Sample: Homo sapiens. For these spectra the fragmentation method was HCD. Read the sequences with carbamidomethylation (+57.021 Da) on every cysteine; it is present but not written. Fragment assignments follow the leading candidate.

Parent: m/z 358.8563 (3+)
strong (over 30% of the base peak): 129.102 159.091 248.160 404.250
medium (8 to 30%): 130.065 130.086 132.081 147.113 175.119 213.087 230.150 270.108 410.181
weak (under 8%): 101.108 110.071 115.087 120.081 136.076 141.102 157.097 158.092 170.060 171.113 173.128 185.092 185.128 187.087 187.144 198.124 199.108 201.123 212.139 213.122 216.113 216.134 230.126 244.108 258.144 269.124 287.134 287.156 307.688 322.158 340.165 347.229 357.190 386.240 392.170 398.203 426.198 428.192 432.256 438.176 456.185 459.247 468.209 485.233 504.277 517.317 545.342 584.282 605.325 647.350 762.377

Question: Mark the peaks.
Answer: 101.11 is K immonium | 129.10 is y1-H2O+ | 130.09 is y1-NH3+ | 147.11 is y1+ | 157.10 is b3++ | 159.09 is W immonium | 198.12 is b2-H2O+ | 199.11 is b2-NH3+ | 216.13 is b2+ | 230.15 is y2-H2O+ | 248.16 is y2+ | 258.14 is internal GVT | 270.11 is internal PDG | 287.16 is y5-NH3++ | 347.23 is y3+ | 386.24 is y4-H2O+ | 398.20 is internal KPDG | 404.25 is y4+ | 456.19 is internal PDGW | 468.21 is b5-NH3+ | 485.23 is b5+ | 647.35 is y6+ | 762.38 is y7+

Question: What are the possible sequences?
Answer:
1. SKPDGWGVTK (prob. 0.99)

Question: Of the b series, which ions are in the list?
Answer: b2, b3 and b5.

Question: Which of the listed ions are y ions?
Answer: y1, y2, y3, y4, y6 and y7.

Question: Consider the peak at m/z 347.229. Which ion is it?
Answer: That's y3+ at m/z 347.229, in other words the last 3 residues (VTK), charge 1+.